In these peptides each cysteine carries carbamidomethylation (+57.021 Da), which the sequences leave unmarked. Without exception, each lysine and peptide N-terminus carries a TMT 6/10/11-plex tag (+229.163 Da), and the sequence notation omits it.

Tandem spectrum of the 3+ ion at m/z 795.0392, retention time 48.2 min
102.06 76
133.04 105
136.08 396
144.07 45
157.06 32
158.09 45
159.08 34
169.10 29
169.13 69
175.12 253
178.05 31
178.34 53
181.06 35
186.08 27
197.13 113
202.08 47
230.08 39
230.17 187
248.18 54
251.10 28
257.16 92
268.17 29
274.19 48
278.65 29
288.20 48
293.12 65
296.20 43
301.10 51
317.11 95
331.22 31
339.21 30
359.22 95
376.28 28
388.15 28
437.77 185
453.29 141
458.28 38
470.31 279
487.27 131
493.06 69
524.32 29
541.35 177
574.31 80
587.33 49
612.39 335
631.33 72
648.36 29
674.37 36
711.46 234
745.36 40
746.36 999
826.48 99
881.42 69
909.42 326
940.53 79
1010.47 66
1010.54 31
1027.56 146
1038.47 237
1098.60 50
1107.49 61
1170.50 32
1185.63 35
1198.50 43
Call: EQSGDYECSASNDVAAPVVR (prob. 99%)
Modified residues: only the fixed ones
Chemical formula: C95[13C]4H156N27[15N]O38S
Theoretical neutral mass: 2382.0961 Da
Precursor error: -0.1 ppm
Explained intensity: 85%
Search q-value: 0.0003
Organism: Homo sapiens
Neutral mass: 2382.096 Da
Residues whose order the peaks leave open: P17-V18
Identified fragments: b5 at 746.36 | imm(Y) at 136.08 | y6 at 612.39 | b6 at 909.42 | y4 at 470.31 | y1 at 175.12 | b7 at 1038.47 | y7 at 711.46 | cleaved tag at 230.17 | y5 at 541.35 | y10 at 1027.56 | y4-NH3 at 453.29 | b2 at 487.27 | internal PV at 197.13 | imm(C(cam)) at 133.04 | y8 at 826.48 | internal SND at 317.11 | b1 at 359.22 | y2-NH3 at 257.16 | b3 at 574.31 | y9 at 940.53 | imm(E) at 102.06 | b4 at 631.33 | internal PV-CO at 169.13 | a6 at 881.42 | a7 at 1010.47 | internal YE at 293.12 | y11 at 1098.60 | y2 at 274.19 | internal SN at 202.08 | y1-NH3 at 158.09 | internal PVV at 296.20 | b8 at 1198.50 | internal ND at 230.08 | y12 at 1185.63 | internal SA at 159.08 | a8 at 1170.50 | y10-NH3 at 1010.54 | a1 at 331.22 | internal VAAP at 339.21 | internal AP at 169.10 | internal APV at 268.17 | y5-NH3 at 524.32 | internal QSGD at 388.15

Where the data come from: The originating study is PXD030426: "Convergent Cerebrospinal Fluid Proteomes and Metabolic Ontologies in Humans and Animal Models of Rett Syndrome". Organisms in this study: Homo sapiens and Rattus norvegicus. Tissue lysed in 8 M urea Tris buffer with protease and phosphatase inhibitors, trypsin digested overnight, TMT labelled and pooled; analysed on Orbitrap Fusion Lumos. For digestion, trypsin was used. Precursors were fragmented using HCD; instrument: Orbitrap Fusion Lumos.